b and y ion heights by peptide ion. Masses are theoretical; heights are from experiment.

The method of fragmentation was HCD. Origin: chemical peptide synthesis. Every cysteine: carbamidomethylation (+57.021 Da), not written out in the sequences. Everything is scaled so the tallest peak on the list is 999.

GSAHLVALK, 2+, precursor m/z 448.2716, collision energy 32
```
(145.061 130) [b2]
(147.113 999) [y1]
(216.098 10) [b3]
(260.197 300) [y2]
(331.234 280) [y3]
(340.726 729) [y6(2+)]
(353.157 370) [b4]
(376.245 270) [y7(2+)]
(419.761 160) [y8(2+)]
(430.302 290) [y4]
(466.241 470) [b5]
(543.386 430) [y5]
(565.309 380) [b6]
(636.346 709) [b7]
(680.445 220) [y6]
(749.430 100) [b8]
(751.482 80) [y7]
```

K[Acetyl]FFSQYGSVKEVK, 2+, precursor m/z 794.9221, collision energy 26
```
(147.113 280) [y1]
(246.181 180) [y2]
(318.181 999) [b2]
(375.224 50) [y3]
(465.250 320) [b3]
(636.335 200) [y11(2+)]
(672.335 80) [b11(2+)]
(680.340 80) [b5]
(709.869 170) [y12(2+)]
(746.441 280) [y7]
(909.504 460) [y8]
(1037.563 160) [y9]
(1086.526 60) [b9]
(1124.595 579) [y10]
(1271.663 849) [y11]
(1343.663 220) [b11]
(1442.731 80) [b12]
```

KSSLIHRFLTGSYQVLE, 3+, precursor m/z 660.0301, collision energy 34
```
(148.060 923) [y1]
(216.134 43) [b2]
(261.145 662) [y2]
(360.213 22) [y3]
(416.250 33) [b4]
(488.271 54) [y4]
(529.334 22) [b5]
(541.827 33) [b9(2+)]
(592.351 54) [b10(2+)]
(620.862 54) [b11(2+)]
(664.378 348) [b12(2+)]
(666.393 22) [b6]
(745.909 445) [b13(2+)]
(809.939 999) [b14(2+)]
(822.494 33) [b7]
(838.462 22) [y14(2+)]
(859.473 326) [b15(2+)]
(916.015 33) [b16(2+)]
(925.494 33) [y16(2+)]
(1082.647 22) [b9]
```

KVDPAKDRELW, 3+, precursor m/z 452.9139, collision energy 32
```
(205.097 190) [y1]
(228.171 20) [b2]
(318.181 30) [y2]
(343.198 230) [b3]
(423.727 80) [y6(2+)]
(440.250 40) [b4]
(459.246 60) [y7(2+)]
(507.772 999) [y8(2+)]
(511.287 30) [b5]
(520.280 50) [b9(2+)]
(565.285 150) [y9(2+)]
(576.822 80) [b10(2+)]
(603.325 100) [y4]
(614.820 140) [y10(2+)]
(718.352 380) [y5]
(846.447 290) [y6]
(917.484 220) [y7]
(1014.537 90) [y8]
```

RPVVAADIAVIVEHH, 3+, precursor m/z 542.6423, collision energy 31
```
(156.077 370) [y1]
(262.171 10) [b5(2+)]
(293.136 150) [y2]
(297.690 30) [b6(2+)]
(317.669 110) [y5(2+)]
(353.230 10) [b3]
(355.203 180) [b7(2+)]
(367.203 60) [y6(2+)]
(402.722 40) [y7(2+)]
(411.745 190) [b8(2+)]
(422.178 160) [y3]
(447.264 180) [b9(2+)]
(452.298 60) [b4]
(459.264 10) [y8(2+)]
(496.798 40) [b10(2+)]
(521.247 440) [y4]
(523.335 80) [b5]
(594.372 60) [b6]
(634.331 529) [y5]
(686.883 20) [y13(2+)]
(709.399 999) [b7]
(733.399 290) [y6]
(804.436 180) [y7]
(822.483 270) [b8]
(893.520 400) [b9]
(917.520 10) [y8]
(992.589 140) [b10]
```

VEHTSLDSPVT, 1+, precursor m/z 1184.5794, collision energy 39
```
(219.134 20) [y2]
(229.118 50) [b2]
(316.187 80) [y3]
(366.177 999) [b3]
(403.219 40) [y4]
(467.225 270) [b4]
(518.246 250) [y5]
(554.257 320) [b5]
(667.341 30) [b6]
(782.368 80) [b7]
(869.400 30) [b8]
```

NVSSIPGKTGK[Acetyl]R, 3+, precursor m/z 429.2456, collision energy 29
```
(175.119 20) [y1]
(214.119 80) [b2]
(316.198 30) [y5(2+)]
(344.709 40) [y6(2+)]
(393.235 999) [y7(2+)]
(402.246 50) [y3]
(449.777 70) [y8(2+)]
(493.293 20) [y9(2+)]
(503.294 140) [y4]
(536.809 220) [y10(2+)]
(586.343 30) [y11(2+)]
(631.389 30) [y5]
(688.410 110) [y6]
(785.463 480) [y7]
```

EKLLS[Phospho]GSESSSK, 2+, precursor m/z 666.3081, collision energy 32
```
(147.113 300) [y1]
(234.145 260) [y2]
(258.145 420) [b2]
(321.177 210) [y3]
(371.229 999) [b3]
(408.209 430) [y4]
(484.313 150) [b4]
(537.251 140) [y5]
(601.787 130) [y11(2+)]
(624.284 150) [y6]
(681.305 639) [y7]
(848.303 340) [y8]
(961.387 90) [y9]
(1074.471 240) [y10]
```

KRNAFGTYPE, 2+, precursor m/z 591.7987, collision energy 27
```
(245.113 999) [y2]
(388.214 20) [b7(2+)]
(408.177 80) [y3]
(469.746 110) [b8(2+)]
(518.272 50) [b9(2+)]
(617.352 20) [b5]
(674.373 10) [b6]
(775.421 50) [b7]
(938.484 450) [b8]
```